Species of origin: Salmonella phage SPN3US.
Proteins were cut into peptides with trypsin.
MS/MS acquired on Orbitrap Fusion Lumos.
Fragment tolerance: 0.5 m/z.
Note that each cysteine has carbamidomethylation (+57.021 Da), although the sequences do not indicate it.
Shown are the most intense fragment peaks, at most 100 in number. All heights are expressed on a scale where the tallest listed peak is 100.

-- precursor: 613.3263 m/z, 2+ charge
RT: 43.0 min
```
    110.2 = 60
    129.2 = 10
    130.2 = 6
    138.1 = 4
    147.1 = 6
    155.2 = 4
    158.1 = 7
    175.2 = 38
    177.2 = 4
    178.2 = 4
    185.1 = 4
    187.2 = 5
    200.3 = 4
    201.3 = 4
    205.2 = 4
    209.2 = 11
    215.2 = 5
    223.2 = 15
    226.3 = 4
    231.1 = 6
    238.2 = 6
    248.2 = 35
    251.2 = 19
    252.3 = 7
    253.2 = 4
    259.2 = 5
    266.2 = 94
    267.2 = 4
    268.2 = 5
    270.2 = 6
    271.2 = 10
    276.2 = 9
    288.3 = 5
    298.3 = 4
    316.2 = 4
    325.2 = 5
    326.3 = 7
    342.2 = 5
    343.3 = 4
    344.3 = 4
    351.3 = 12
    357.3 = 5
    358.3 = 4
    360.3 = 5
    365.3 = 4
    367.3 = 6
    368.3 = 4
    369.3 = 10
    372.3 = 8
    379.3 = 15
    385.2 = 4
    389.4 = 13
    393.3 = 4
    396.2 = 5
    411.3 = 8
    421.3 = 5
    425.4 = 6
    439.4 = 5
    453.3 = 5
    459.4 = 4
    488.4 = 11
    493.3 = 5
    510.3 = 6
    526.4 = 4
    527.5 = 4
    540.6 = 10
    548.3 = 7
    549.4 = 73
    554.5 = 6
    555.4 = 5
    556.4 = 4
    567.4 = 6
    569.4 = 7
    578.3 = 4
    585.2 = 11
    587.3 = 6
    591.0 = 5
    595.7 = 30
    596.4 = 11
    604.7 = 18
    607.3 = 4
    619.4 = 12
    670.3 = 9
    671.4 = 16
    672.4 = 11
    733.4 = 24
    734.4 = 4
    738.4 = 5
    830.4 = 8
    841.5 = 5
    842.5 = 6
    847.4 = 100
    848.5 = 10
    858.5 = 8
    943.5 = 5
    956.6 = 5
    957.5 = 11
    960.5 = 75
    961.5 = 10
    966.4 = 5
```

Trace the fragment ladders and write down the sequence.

From precursor m/z 613.3263 and charge 2+, the neutral mass comes to 1224.638 Da.

y ions read from the C-terminal end; the starting point is water plus a proton (19.018):
y1 175.2: +156.2 = R
y2 276.2: +101.0 = T
y3 389.4: +113.2 = L/I
y4 488.4: +99.0 = V
y5 619.4: +131.0 = M
y6 733.4: +114.0 = N
y7 847.4: +114.0 = N
y8 960.5: +113.1 = L/I
Gap between the last y ion and the whole peptide (MH+): 265.1 = a gap that could be H + K/Q

b ladder, starting at 1.007 for a proton, read from the N-terminus:
b ion 129.2: +128.2 = a gap that could be K/Q, or A + G
b ion 266.2: +137.0 = H
b ion 379.3: +113.1 = L/I
b ion 493.3: +114.0 = N
b ion 607.3: +114.0 = N
b ion 738.4: +131.1 = M

That gives {128.2}HLNNMVLTR; these steps do not settle the rest. Mass does not tell L from I, so L stands for either.

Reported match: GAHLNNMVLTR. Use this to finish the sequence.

Gap 128.2 -> GA (128.059)
The whole peptide comes to 1224.640 Da, against 1224.638 measured.

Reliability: very high, 99%
Annotation:
m/z 175.2: y1
m/z 276.2: y2
m/z 389.4: y3
m/z 488.4: y4
m/z 619.4: y5
m/z 733.4: y6
m/z 847.4: y7
m/z 960.5: y8
m/z 549.4: y9(2+)
m/z 585.2: y10(2+)
m/z 129.2: b2
m/z 266.2: b3
m/z 379.3: b4
m/z 493.3: b5
m/z 607.3: b6
m/z 738.4: b7
m/z 158.1: y1-NH3
m/z 259.2: y2-NH3
m/z 372.3: y3-NH3
m/z 830.4: y7-NH3
m/z 943.5: y8-NH3
m/z 248.2: b3-H2O
m/z 238.2: a3
m/z 351.3: a4
m/z 604.7: prec-H2O(2+)
m/z 110.2: immonium H
m/z 734.4: y6+i
m/z 848.5: y7+i
m/z 961.5: y8+i